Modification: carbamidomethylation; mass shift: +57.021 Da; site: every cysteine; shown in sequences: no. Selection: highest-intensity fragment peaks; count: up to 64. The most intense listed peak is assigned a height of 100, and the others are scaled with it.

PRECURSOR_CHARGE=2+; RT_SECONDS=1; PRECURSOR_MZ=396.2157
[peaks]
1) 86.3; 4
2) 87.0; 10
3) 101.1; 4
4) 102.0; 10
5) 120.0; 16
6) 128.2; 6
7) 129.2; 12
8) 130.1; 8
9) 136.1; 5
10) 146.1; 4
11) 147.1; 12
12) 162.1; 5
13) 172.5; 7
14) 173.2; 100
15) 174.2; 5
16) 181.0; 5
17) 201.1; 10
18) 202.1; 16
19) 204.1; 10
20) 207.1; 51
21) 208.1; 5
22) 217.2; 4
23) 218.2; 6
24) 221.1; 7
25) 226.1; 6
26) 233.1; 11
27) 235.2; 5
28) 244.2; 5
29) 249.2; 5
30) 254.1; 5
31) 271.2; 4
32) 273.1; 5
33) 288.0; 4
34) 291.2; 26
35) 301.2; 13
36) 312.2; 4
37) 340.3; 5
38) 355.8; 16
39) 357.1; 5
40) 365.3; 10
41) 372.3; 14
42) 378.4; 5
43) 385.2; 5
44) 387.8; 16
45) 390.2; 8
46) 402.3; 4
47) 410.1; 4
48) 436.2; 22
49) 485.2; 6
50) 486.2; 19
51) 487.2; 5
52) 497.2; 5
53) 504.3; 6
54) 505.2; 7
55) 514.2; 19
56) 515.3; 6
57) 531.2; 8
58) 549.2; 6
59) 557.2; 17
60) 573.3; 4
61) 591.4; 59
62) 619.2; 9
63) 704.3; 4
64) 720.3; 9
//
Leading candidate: SISNVSGK (0.99)
Mods: none; Elemental formula: C32H58N10O13; Precursor mass error: -2.1 ppm; Explained intensity: 41%; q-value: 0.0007; From protein: Transcription initiation factor TFIID subunit 2 (TAF2, Q6P1X5); Position in protein: 506-513; Order not fixed by the main ion series: S1-I2
Peak assignments:
mz,ion
129.2,y1-H2O
147.1,y1
173.2,a2
201.1,b2
204.1,y2
273.1,y3-H2O
291.2,y3
372.3,y4-H2O
385.2,b4-NH3
390.2,y4
402.3,b4
486.2,y5-H2O
504.3,y5
573.3,y6-H2O
591.4,y6

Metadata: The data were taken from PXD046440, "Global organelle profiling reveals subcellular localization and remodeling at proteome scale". The study covers Homo sapiens and Human coronavirus OC43. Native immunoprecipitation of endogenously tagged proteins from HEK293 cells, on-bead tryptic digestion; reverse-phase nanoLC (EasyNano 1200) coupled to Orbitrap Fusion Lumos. Experimental condition: strain: HEK293; material: cells. The enzyme used for digestion was trypsin. Instrument used: Orbitrap Fusion Lumos. Fragmentation used: HCD. Fragment tolerance: 0.5 m/z.